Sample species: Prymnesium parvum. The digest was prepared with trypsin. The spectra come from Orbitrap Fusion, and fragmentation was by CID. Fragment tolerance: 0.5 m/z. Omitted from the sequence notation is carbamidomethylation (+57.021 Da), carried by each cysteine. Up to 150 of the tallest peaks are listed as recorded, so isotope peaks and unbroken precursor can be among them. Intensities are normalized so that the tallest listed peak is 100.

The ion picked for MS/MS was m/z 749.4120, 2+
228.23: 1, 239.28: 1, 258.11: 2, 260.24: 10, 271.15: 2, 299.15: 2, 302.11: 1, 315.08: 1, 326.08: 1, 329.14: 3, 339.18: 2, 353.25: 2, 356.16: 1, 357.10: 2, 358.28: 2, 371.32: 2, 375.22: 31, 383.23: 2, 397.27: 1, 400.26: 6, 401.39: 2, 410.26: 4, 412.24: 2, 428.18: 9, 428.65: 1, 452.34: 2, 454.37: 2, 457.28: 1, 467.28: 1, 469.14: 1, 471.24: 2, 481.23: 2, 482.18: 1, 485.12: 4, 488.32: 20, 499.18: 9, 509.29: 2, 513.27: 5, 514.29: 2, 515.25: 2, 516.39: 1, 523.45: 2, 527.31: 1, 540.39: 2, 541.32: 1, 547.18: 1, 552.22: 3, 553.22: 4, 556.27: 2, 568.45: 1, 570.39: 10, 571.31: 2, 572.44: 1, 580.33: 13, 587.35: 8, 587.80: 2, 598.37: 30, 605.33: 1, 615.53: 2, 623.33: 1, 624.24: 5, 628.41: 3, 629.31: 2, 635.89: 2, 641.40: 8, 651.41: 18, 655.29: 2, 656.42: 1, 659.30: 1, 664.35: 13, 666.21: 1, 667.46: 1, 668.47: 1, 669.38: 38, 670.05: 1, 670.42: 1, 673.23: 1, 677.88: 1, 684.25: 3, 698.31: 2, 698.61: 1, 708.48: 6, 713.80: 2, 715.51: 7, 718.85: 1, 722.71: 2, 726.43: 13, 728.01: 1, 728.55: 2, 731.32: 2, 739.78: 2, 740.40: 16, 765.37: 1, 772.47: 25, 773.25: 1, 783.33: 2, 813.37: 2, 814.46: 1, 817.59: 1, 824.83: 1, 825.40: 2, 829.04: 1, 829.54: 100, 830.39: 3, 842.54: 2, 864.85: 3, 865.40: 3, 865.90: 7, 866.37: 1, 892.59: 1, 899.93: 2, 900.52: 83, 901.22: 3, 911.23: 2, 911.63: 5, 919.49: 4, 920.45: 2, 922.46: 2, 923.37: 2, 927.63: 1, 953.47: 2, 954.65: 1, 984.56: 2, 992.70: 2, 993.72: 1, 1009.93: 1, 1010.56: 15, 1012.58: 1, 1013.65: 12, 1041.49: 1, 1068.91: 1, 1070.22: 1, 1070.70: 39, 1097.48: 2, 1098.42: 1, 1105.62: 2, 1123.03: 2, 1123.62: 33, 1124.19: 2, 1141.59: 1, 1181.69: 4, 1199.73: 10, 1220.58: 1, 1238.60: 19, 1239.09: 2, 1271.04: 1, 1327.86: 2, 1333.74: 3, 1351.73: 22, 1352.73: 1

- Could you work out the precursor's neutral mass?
  1496.809 Da; that is (m/z − 1.00728) times 2.

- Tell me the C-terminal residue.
  That is lysine (K).

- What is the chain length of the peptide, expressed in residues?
  Residues: 16.

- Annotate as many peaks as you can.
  [(260.24, "y2 +IK"), (375.22, "y3 +D"), (488.32, "y4 +L"), (587.35, "y5 +V"), (715.51, "y6 +Q"), (772.47, "y7 +G"), (829.54, "y8 +G"), (900.52, "y9 +A"), (1013.65, "y10 +L"), (1070.70, "y11 +G"), (1199.73, "y12 +E"), (635.89, "y13²⁺ +A"), (1327.86, "y14 +G"), (664.35, "y14²⁺"), (299.15, "b4"), (428.18, "b5 +E"), (485.12, "b6 +G"), (598.37, "b7 +L"), (669.38, "b8 +A"), (726.43, "b9 +G"), (783.33, "b10 +G"), (1010.56, "b12 +QV"), (1123.62, "b13 +L"), (1238.60, "b14 +D"), (1351.73, "b15 +I"), (1181.69, "y12-H2O"), (410.26, "b5-H2O"), (580.33, "b7-H2O"), (651.41, "b8-H2O"), (708.48, "b9-H2O"), (1105.62, "b13-H2O"), (1333.74, "b15-H2O"), (400.26, "a5"), (641.40, "a8"), (570.39, "a7 or y5-NH3"), (740.40, "precursor-H2O²⁺"), (830.39, "y8+i"), (1352.73, "b15+i")]

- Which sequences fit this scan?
  AVGAEGLAGGQVLDIK
Reliability: confident, 99%

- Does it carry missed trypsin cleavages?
  No.

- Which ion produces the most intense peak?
  The ion y8 gives the peak at m/z 829.54; it corresponds to the last 8 residues (GGQVLDIK), charge 1+.

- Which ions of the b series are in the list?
  b4, b5, b6, b7, b8, b9, b10, b12, b13, b14 and b15.